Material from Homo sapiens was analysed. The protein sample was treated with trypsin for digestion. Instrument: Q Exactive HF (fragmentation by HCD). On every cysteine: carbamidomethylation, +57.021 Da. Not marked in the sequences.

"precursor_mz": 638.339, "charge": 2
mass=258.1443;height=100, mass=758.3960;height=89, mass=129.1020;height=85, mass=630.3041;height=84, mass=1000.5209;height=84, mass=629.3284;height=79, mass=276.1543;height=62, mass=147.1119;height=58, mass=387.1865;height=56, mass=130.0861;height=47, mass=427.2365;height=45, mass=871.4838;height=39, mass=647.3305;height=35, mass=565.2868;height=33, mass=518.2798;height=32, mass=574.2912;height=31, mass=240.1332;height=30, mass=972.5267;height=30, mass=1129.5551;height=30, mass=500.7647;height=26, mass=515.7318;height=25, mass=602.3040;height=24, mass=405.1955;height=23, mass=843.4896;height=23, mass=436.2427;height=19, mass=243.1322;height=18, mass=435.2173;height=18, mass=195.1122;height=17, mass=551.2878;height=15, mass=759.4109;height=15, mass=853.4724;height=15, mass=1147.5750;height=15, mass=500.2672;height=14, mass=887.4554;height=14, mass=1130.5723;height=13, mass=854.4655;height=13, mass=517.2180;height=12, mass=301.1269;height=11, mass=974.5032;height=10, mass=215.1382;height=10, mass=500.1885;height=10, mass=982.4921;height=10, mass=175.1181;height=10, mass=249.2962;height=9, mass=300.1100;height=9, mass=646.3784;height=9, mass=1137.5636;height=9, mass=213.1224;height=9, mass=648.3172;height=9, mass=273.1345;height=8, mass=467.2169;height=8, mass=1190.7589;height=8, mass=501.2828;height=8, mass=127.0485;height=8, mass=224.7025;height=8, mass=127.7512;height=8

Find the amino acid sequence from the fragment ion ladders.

In neutral form, the 2+ precursor at m/z 638.339 has a mass of 1274.663 Da.

We read the y series from the C-terminus, starting from water plus a proton (19.018):
y1 147.1119: +128.0941 = K
y2 276.1543: +129.0424 = E
y3 405.1955: +129.0412 = E
y4 518.2798: +113.0843 = L/I
y5 646.3784: +128.0986 = K
Step from the last y ion to MH+: 629.29 = a gap, left open

Beginning at a proton (1.007), read the b ions from the N-terminus:
b? 517.2180: +516.2107 = a gap, left open
b? 630.3041: +113.0861 = L/I
b? 758.3960: +128.0919 = K
b? 871.4838: +113.0878 = L/I
b? 1000.5209: +129.0371 = E
b? 1129.5551: +129.0342 = E
Subtract the last b ion from the whole peptide (MH+, less water): 128.11 = K

Reading, N- to C-terminus: (516.2107 Da)LKLEEK (unresolved stretches are given as masses). Leu and Ile weigh the same, so both are written L.

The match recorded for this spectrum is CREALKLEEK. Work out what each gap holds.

The gap of 516.2107 is C[Carbamidomethyl]REA, calculated 516.211.
Whole peptide: calculated 1274.665 Da, measured 1274.663.

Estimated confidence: 0.99
Ion assignments: 147.1119 y1 | 276.1543 y2 | 405.1955 y3 | 518.2798 y4 | 646.3784 y5 | 517.2180 b4 | 630.3041 b5 | 758.3960 b6 | 871.4838 b7 | 436.2427 b7++ | 1000.5209 b8 | 500.7647 b8++ | 1129.5551 b9 | 565.2868 b9++ | 129.1020 y1-H2O | 130.0861 y1-NH3 | 258.1443 y2-H2O | 387.1865 y3-H2O | 500.2672 y4-H2O | 300.1100 b2-NH3 | 500.1885 b4-NH3 | 853.4724 b7-H2O | 427.2365 b7-H2O++ | 602.3040 a5 | 843.4896 a7 | 972.5267 a8 | 629.3284 p-H2O++ | 215.1382 LE-CO internal | 243.1322 LE internal